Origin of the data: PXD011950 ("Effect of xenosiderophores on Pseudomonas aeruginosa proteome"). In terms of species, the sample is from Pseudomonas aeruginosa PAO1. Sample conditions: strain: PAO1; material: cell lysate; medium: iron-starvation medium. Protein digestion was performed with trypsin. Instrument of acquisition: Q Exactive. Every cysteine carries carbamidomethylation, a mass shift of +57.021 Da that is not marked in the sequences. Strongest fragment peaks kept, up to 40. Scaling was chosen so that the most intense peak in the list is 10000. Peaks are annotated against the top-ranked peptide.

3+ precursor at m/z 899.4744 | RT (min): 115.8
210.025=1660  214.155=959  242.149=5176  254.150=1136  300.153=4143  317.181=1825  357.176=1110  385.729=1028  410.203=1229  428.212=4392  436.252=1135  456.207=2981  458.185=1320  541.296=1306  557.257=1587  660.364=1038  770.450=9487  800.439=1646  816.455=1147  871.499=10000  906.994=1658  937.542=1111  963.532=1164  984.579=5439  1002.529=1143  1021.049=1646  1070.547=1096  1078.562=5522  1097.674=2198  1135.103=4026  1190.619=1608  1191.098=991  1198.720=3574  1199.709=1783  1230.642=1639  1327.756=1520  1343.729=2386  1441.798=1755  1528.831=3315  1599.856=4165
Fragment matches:
- 770.45: y6
- 385.73: y6++
- 871.50: y7
- 436.25: y7++
- 984.58: y8
- 1097.67: y9
- 1198.72: y10
- 1327.76: y11
- 1441.80: y12
- 1528.83: y13
- 1599.86: y14
- 800.44: y14++
- 906.99: y16++
- 963.53: y17++
- 1021.05: y18++
- 1078.56: y19++
- 1135.10: y20++
- 300.15: b3
- 428.21: b4
- 541.30: b5
- 1190.62: y21-NH3++
- 410.20: b4-H2O
- 214.16: LQ-CO internal
- 242.15: LQ internal
- 357.18: DLQ internal
- 456.21: TPEQ internal
- 458.19: DDLN internal
Proposed peptide: ADLQIDDLNVASNETLITPEQLKR (99%)
Modifications: none
Mass error: -0.5 ppm
Explained intensity: 82%
Bonds covered: 15 of 23
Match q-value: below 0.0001
Protein match: Phospho-2-dehydro-3-deoxyheptonate aldolase (PA1750, Q9I2Y7)
Protein positions: 2-25
Neutral mass: 2695.401 Da